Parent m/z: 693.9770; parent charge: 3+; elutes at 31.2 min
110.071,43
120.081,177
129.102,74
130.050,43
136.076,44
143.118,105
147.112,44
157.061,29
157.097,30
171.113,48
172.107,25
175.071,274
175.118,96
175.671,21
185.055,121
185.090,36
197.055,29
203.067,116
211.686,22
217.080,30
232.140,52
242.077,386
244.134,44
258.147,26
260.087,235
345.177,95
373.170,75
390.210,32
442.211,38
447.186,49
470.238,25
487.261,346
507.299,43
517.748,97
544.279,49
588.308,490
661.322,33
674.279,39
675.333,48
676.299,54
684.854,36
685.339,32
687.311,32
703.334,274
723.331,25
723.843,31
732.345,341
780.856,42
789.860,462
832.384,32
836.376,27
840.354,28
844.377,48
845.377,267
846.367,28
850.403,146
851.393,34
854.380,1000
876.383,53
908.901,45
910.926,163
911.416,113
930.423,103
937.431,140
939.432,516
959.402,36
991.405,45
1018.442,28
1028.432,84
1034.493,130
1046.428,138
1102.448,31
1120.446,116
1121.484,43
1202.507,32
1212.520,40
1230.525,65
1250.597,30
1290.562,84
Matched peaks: 120.081 F immonium, 143.118 int GL-CO, 157.097 int SP-CO, 171.113 int GL, 175.071 a2, 175.118 y1, 185.055 b2-H2O, 185.090 int SP, 203.067 b2, 217.080 int ES, 242.077 b3-H2O, 244.134 y4²⁺, 260.087 b3, 345.177 a4, 373.170 b4, 390.210 y3, 447.186 int PSFD, 470.238 y4-NH3, 487.261 y4, 517.748 y9²⁺, 588.308 y5, 703.334 y6, 723.331 y13-H2O²⁺, 723.843 y13-NH3²⁺, 732.345 y13²⁺, 780.856 y14-H2O²⁺, 789.860 y14²⁺, 832.384 y7-H2O, 845.377 y15-H2O²⁺, 850.403 y7, 854.380 y15²⁺, 910.926 y16²⁺, 930.423 y17-H2O²⁺, 937.431 y8, 939.432 y17²⁺, 959.402 b9, 1018.442 a10, 1028.432 b10-H2O, 1034.493 y9, 1046.428 b10, 1212.520 b12-H2O, 1230.525 b12
Peptide call: DSGLEDGRESPSFDTPSQR
Probability: 0.99
Formula: C84H130N26O36; Monoisotopic mass: 2078.9141 Da; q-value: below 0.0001; Measured neutral mass: 2078.909 Da; Residues whose order the peaks leave open: D1-S2, G7-E9, S17-Q18

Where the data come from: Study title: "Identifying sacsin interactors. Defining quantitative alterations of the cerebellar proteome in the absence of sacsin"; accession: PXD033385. Species listed for the study: Homo sapiens and Mus musculus. Experimental condition: strain: C57BL/6; material: cerebellum; genotype: wild type; extract: whole tissue lysate (8 M urea); method: Orbitrap Exploris 480. Digest: trypsin. Method used for fragmentation: HCD.